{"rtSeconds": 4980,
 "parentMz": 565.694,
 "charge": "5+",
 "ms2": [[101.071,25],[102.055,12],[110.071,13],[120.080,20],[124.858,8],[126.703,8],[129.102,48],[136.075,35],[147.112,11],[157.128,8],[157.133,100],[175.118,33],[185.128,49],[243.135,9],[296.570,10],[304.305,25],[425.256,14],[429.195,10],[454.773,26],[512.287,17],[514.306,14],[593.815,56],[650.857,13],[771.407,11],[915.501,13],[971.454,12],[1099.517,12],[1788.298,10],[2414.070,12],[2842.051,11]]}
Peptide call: ALEDADEKVQLANQIYDLVDRHLR
Confidence in the match: 0.90
PTMs: none; Monoisotopic mass: 2823.4515 Da; Explained intensity: 67%; Bonds covered: 10 of 23; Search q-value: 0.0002; Measured neutral mass: 2823.434 Da; Order taken from the database: A1-L2, E3-D4, A5-V9, L11-A12, N13-I15, L18-R21, H22-L23
Peak identities: y1 = 175.118; y3 = 425.256; y7^2+ = 454.773; y8^2+ = 512.287; y9^2+ = 593.815; y12^2+ = 771.407; b2 = 185.128; b4 = 429.195; b9 = 971.454; b10 = 1099.517; a2 = 157.133; internal LE = 243.135; imm Q = 101.071; imm E = 102.055; imm H = 110.071; imm Y = 136.075

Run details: Taxonomy: Homo sapiens. Transfected 293T cells were labelled with biotin, lysed in RIPA buffer, and biotinylated proteins were captured on streptavidin beads and digested on-bead with trypsin. Peptides were run on nano-LC C18 (60 min) with Orbitrap Velos Pro data-dependent CID. Recorded for this sample: strain: HEK293T; material: cells, streptavidin pull-down of biotinylated proteins; treatment: biotin; dose: 500 µM biotin; time: 0.5 h biotin labelling; medium: DMEM with 10% fetal bovine serum. Protease: trypsin. Instrument and fragmentation method: LTQ Orbitrap Velos, HCD.